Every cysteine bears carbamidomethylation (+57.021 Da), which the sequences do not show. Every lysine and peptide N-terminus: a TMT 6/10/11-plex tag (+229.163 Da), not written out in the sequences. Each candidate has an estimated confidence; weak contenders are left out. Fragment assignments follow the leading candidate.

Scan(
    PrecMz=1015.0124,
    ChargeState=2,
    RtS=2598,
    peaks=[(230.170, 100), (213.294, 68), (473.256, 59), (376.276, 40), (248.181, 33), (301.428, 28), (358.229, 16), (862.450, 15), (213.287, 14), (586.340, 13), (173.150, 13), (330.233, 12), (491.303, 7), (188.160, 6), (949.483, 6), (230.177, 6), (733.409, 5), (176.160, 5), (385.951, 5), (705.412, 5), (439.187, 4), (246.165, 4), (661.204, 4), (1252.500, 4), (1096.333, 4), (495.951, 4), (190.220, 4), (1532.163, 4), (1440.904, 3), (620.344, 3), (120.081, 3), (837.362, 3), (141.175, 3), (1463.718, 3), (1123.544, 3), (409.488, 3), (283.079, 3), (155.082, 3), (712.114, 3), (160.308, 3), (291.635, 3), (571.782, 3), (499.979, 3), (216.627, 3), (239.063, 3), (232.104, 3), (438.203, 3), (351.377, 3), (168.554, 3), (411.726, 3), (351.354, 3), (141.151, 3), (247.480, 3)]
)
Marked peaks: 120.081 [imm(F)]; 230.170 [whole tag]; 330.233 [a1]; 358.229 [b1]; 376.276 [y1]; 473.256 [b2]; 491.303 [y2]; 586.340 [b3]; 620.344 [y3]; 705.412 [a4]; 733.409 [b4]; 862.450 [b5]; 949.483 [b6]; 1123.544 [b8]
Putative peptide: QDLFESSSANTEDK
ID confidence: very high, 99%
Modified residues: only the fixed ones | Molecular formula: C80[13C]8H139N19[15N]2O33 | Calculated monoisotopic mass: 2028.0053 Da | Precursor error: +2.4 ppm | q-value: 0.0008 | Protein match: Serine/threonine-protein phosphatase 6 regulatory subunit 3 (Ppp6r3, Q922D4) | Measured neutral mass: 2028.010 Da | Order not shown by the fragments: A9-T11

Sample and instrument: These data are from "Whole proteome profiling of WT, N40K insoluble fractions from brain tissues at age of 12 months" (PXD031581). In terms of species, the sample is from Mus musculus. Sample conditions: run type: fraction series; material: hippocampus; time: 12 months of age; extract: RIPA-insoluble fraction (8 M urea, 2% SDS); tmt mix: wild type and N40K transgenic; fraction: 32. Peptides were generated by digestion with trypsin. Instrument: Q Exactive HF (fragmentation by HCD).